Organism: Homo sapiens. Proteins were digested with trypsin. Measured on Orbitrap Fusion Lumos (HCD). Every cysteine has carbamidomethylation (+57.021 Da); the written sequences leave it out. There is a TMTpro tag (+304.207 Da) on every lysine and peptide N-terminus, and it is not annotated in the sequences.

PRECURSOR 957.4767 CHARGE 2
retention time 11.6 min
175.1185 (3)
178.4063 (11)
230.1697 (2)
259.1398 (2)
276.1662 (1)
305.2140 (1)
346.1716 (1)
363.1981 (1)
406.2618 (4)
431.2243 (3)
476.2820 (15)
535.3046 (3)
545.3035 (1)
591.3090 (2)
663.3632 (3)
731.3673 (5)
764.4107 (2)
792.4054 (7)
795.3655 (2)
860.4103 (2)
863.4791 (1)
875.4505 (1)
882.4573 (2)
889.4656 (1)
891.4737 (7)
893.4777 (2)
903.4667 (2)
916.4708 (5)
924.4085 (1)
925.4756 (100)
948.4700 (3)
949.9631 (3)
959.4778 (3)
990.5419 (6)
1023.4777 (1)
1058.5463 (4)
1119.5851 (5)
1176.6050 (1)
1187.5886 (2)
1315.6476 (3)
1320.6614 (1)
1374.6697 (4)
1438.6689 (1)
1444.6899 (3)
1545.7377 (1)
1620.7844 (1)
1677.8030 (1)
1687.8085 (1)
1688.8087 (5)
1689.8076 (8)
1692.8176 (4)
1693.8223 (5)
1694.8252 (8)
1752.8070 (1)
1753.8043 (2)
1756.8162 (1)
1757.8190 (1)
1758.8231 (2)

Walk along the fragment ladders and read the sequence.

For the precursor at m/z 957.4767 in charge state 2+, the neutral mass is 1912.939 Da.

y series (read from the C-terminus; start 19.018, water plus a proton):
y1 175.1185: +156.1007 = R
y2 276.1662: +101.0477 = T
y3 363.1981: +87.0319 = S
y4 476.2820: +113.0839 = L/I
y5 591.3090: +115.0270 = D
y7 795.3655: +204.0565 = tentatively G + M(+15.99), order unknown
y8 924.4085: +129.0430 = E
y9 1023.4777: +99.0692 = V
The whole peptide (MH+) lies 890.47 above the last y ion, matching a stretch of undetermined residues

b series (read from the N-terminus; start 1.007, a proton):
b1 406.2618: +405.2545 = T with the terminal +304.21
b2 535.3046: +129.0428 = E
b3 663.3632: +128.0586 = Q
b4 792.4054: +129.0422 = E
b5 891.4737: +99.0683 = V
b6 990.5419: +99.0682 = V
b7 1119.5851: +129.0432 = E
b8 1176.6050: +57.0199 = G
b10 1438.6689: +262.0639 = tentatively D + M(+15.99), or M + M, order unknown

The complement of y 591.3090 lies 147.04 from b 1176.6050: M(+15.99)

The matched peptide reads TEQEVVEGM(ox)DISTR and has a calculated mass of 1912.937 Da. The ladders do not distinguish L from I.

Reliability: very strong, 99%
Peaks accounted for:
ion	m/z
y1	175.1185
y2	276.1662
y3	363.1981
y4	476.2820
y5	591.3090
y7	795.3655
y8	924.4085
y9	1023.4777
b1	406.2618
b2	535.3046
b3	663.3632
b4	792.4054
b5	891.4737
b6	990.5419
b7	1119.5851
b8	1176.6050
b10	1438.6689
y2-NH3	259.1398
y3-NH3	346.1716
y7-CH4SO	731.3673
y8-CH4SO	860.4103
y9-CH4SO	959.4778
y10-CH4SO	1058.5463
y11-CH4SO	1187.5886
y12-CH4SO	1315.6476
y13-CH4SO	1444.6899
b10-CH4SO	1374.6697
b12-H2O	1620.7844
a4	764.4107
a5	863.4791
precursor-CH4SO^2	925.4756
precursor-H2O^2	948.4700
whole tag	305.2140